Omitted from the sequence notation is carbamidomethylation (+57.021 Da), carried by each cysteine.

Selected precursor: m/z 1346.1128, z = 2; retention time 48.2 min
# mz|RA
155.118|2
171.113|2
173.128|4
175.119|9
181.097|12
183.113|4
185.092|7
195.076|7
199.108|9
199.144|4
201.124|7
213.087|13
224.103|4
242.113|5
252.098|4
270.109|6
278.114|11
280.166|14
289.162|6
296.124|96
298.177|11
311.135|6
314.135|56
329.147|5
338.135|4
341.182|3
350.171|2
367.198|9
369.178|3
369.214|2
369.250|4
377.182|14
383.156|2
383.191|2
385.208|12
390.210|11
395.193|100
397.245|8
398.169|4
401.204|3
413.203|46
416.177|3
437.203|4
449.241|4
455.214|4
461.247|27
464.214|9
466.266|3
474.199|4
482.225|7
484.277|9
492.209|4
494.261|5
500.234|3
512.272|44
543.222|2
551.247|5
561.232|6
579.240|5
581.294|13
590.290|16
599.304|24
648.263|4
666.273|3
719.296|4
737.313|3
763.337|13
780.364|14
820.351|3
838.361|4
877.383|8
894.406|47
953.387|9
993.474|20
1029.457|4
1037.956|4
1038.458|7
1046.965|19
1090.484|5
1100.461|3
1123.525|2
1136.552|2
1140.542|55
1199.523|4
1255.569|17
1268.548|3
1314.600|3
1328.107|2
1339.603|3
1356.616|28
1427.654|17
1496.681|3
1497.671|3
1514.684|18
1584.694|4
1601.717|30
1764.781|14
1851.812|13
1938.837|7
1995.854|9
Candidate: DPTVVSPGSSYSSATDFVNW(kyn)EATNR [probable, 90%]
Elemental formula: C115H171N31O44
Monoisotopic mass: 2690.2096 Da
Precursor error: +0.5 ppm
Measured neutral mass: 2690.211 Da
Fragment assignments: b4-H2O = 395.19, b3-H2O = 296.12, b3 = 314.14, y9 = 1140.54, y7 = 894.41, b4 = 413.20, b5 = 512.27, y14 = 1601.72, y11 = 1356.62, y4 = 461.25, b6 = 599.30, y8 = 993.47, y19^2+ = 1046.97, y13 = 1514.68, y12 = 1427.65, y10 = 1255.57, y5 = 590.29, y15 = 1764.78, y6 = 780.36, internal PTV-H2O = 280.17, b2 = 213.09, y6-NH3 = 763.34, y16 = 1851.81, b6-H2O = 581.29, a4 = 385.21, internal PT-H2O = 181.10, y3 = 390.21, internal PTV = 298.18, internal PT = 199.11, a5 = 484.28, y1 = 175.12, y18 = 1995.85, internal PTVV = 397.25, y7-NH3 = 877.38, b2-H2O = 195.08, internal TV = 201.12, y19-NH3^2+ = 1038.46, y17 = 1938.84, a2 = 185.09, y2 = 289.16, internal SPG = 242.11, internal SPGS = 329.15, internal PGSSYS = 579.24, b5-H2O = 494.26, internal SSY = 338.14, internal TV-H2O = 183.11, internal SPG-H2O = 224.10, internal TV-CO = 173.13, y19-H2O^2+ = 1037.96, internal W(kyn)EAT = 492.21, y14-NH3 = 1584.69, internal VV = 199.14, internal VSPG = 341.18, y11-NH3 = 1339.60, internal EATN = 416.18, y13-NH3 = 1497.67, y13-H2O = 1496.68, y9-NH3 = 1123.53, internal PT-CO = 171.11

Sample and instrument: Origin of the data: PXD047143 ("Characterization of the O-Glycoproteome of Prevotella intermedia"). The sample comes from Prevotella intermedia ATCC 25611 = DSM 20706. The sample: strain: ATCC 25611. Peptides were produced with trypsin as the protease. For these measurements the instrument was Orbitrap Fusion Lumos.